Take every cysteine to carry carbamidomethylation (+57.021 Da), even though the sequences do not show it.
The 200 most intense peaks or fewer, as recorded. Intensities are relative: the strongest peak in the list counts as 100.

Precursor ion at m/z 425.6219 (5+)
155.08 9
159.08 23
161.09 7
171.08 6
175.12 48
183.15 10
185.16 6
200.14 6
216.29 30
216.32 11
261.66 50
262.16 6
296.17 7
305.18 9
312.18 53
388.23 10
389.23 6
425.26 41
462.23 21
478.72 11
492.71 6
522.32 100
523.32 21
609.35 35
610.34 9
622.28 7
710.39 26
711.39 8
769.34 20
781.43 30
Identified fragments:
175.12 → y1 +R
312.18 → y2 +H
522.32 → y4 +PI
261.66 → y4++
609.35 → y5 +S
305.18 → y5++
710.39 → y6 +T
781.43 → y7 +A
462.23 → b4
492.71 → b8++
296.17 → y5-H2O++
159.08 → a2
200.14 → internal AK
622.28 → internal PQCHV
769.34 → internal PQCHVF
262.16 → y4++ isotope
523.32 → y4 isotope
711.39 → y6 isotope
Matches:
1. DAKFPQCHVFIATSPIHR (confidence 90%)
PTMs: only the fixed ones
Chemical formula: C96H146N28O25S
Calculated mass: 2123.0735 Da
Mass error: -0.2 ppm
Explained intensity: 75%
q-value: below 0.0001
Protein match: 2-isopropylmalate synthase (leuA, A0AAX1K392)
Protein positions: 89-106
Organism: Streptococcus mutans

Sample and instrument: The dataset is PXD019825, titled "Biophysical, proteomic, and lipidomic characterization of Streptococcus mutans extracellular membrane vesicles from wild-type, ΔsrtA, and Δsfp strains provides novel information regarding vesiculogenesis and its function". Organism(s): Streptococcus mutans serotype C. Sample conditions: material: cytoplasmic membrane; medium: Terleckyj defined medium; genotype: srtA deletion. Digestion protease: trypsin. Measured on Q Exactive HF.